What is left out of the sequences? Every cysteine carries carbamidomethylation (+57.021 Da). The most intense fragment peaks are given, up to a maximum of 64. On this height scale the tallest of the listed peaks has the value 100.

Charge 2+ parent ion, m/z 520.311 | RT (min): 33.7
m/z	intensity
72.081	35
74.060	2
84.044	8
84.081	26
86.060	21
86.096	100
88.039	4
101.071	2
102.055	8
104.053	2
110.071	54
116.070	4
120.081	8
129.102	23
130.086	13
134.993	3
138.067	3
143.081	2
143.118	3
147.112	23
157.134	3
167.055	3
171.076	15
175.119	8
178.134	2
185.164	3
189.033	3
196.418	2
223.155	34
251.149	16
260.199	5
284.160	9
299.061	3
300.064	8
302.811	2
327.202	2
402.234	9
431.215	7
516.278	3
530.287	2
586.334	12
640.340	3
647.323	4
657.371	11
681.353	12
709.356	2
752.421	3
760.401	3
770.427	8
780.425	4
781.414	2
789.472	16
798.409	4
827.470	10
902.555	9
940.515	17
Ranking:
1. HITSLEVIK [99%]
Mods: none; Chemical formula: C47H82N12O14; Calculated monoisotopic mass: 1038.6073 Da; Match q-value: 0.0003
Fragment annotation: y1 (147.11); y2 (260.20); y7 (789.47); y8 (902.56); b2 (251.15); b6 (681.35); b7 (780.43); y1-18 (129.10); y1-17 (130.09); a2 (223.16); int TSLE (431.22); immonium V (72.08); immonium T (74.06); immonium E-18 (84.04); immonium K-17 (84.08); immonium L/I (86.10); immonium E (102.06); immonium H (110.07)

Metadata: Material from Homo sapiens was analysed. Sample conditions: material: left anterior descending coronary artery, distal segment. Enzymatic digestion was performed using trypsin. Instrument = Q Exactive HF; fragmentation = HCD.